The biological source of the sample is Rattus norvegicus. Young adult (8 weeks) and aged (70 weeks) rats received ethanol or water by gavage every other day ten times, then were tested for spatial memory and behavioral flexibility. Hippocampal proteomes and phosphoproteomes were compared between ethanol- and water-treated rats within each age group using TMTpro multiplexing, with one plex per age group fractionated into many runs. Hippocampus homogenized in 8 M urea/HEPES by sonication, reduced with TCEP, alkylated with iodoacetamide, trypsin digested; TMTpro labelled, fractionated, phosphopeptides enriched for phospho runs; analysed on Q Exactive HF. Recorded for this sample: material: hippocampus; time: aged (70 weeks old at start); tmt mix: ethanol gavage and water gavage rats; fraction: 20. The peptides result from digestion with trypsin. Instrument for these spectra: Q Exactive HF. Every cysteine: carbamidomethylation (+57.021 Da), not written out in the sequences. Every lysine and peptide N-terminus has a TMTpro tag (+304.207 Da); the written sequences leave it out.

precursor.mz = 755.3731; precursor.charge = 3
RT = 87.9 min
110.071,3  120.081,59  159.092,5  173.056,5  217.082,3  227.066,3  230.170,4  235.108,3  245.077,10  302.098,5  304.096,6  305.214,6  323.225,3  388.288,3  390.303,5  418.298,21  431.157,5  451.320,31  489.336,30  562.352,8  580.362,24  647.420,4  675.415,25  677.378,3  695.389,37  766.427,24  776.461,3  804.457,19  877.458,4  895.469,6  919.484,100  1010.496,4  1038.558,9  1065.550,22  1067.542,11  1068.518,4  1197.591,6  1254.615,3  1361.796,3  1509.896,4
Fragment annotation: y1 +K = 451.320 | y2 +E = 580.362 | y3 +D = 695.389 | y4 +A = 766.427 | y5 +E = 895.469 | y6 +D = 1010.496 | b1 +I = 418.298 | b2 +A = 489.336 | b3 +W = 675.415 | b4 +E = 804.457 | b5 +D = 919.484 | b7 +FM = 1197.591 | b8 +G = 1254.615 | y2-H2O = 562.352 | y3-H2O = 677.378 | y5-H2O = 877.458 | a1 = 390.303 | a3 = 647.420 | a4 = 776.461 | int(GD) = 173.056 | int(ED-CO) = 217.082 | int(ED-H2O) = 227.066 | int(ED) = 245.077 | int(GDE) = 302.098 | int(MGD) = 304.096 | int(WED) = 431.157 | Imm-F = 120.081 | Imm-W = 159.092 | cleaved tag = 305.214
Top candidate: IAWEDFMGDEADEK, 0.99
Precursor error: +0.5 ppm | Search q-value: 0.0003 | Protein: Claudin domain containing 1 (Cldnd1, G3V674) | Protein positions: 148-161 | Measured neutral mass: 2263.097 Da | Order not shown by the fragments: F6-M7